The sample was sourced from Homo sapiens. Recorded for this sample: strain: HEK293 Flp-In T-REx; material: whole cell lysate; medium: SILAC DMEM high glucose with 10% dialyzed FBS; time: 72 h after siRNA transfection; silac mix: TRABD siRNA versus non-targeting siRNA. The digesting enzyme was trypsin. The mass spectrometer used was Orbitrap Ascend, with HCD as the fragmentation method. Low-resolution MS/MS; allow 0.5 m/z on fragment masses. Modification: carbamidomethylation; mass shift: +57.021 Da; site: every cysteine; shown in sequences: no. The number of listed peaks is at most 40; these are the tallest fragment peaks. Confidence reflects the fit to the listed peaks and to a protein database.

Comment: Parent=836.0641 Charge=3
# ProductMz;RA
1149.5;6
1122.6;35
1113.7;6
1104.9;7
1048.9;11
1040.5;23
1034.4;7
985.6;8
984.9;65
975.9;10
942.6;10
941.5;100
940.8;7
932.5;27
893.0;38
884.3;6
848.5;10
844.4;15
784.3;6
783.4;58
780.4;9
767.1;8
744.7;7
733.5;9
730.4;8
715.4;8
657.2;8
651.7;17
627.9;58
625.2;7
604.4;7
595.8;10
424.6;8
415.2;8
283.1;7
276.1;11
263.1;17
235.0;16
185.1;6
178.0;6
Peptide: VYFQSPPGAAGEGPGGADDEGPVR(+10)R(+10) (0.99)
Modifications: a heavy SILAC label on R24 and a heavy SILAC label on R25; Chemical formula: C95[13C]12H160N24[15N]8O37; Monoisotopic mass: 2505.1788 Da; Error: -3.3 ppm; Intensity explained: 75%; Bond coverage: 12 of 24; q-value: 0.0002; Order taken from the database: V1-Y2, G8-A9, A10-G16, A17-D18, G21-R24
Assignments: y1+ = 185.1, a2+ = 235.0, b2+ = 263.1, y7++ = 424.6, y19+++ = 595.8, y5+ = 604.4, b5+ = 625.2, y20+++ = 627.9, y13++ or y21-NH3+++ = 651.7, y21+++ = 657.2, y6-H2O+ = 715.4, y6+ = 733.5, y16++ = 780.4, y18++ = 844.4, y7+ = 848.5, y19++ = 893.0, y20-H2O++ = 932.5, y20++ = 941.5, y21++ = 984.9, y9+ = 1034.4, y22-NH3++ or y22-H2O++ = 1040.5, y22++ = 1048.9, y23-H2O++ = 1113.7, y23++ = 1122.6